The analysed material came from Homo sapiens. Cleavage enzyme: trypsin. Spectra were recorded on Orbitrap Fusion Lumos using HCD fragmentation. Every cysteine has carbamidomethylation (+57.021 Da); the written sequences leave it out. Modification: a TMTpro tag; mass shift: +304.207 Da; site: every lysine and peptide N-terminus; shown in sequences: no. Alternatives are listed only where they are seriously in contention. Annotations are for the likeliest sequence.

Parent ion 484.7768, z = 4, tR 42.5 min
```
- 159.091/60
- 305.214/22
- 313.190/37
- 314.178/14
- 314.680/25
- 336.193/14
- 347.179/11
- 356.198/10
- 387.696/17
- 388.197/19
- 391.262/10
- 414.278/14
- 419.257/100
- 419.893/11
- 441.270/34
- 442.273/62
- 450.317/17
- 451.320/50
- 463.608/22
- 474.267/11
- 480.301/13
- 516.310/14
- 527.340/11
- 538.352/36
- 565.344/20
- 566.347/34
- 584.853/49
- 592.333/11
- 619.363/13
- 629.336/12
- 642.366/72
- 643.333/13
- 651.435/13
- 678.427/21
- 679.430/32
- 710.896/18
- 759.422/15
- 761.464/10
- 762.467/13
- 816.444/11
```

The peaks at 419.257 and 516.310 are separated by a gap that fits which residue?
The peaks are 97.053 apart, matching proline (P) with residue mass 97.053.

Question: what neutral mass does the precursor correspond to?
1935.078 Da [(m/z − 1.00728) × 4].

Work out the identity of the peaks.
intact tag (305.214), b6+++ (347.179), a1 (391.262), b1 (419.257), y1 (451.320), y9+++ (474.267), b2 (516.310), y6++ (527.340), y2 (538.352), y7++ (584.853), y8++ (642.366), b8++ (643.333), y3 (651.435), y9++ (710.896), y10++ (759.422)

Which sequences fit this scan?
NPHN[Deamidated]DRFVLSK (confidence 0.99)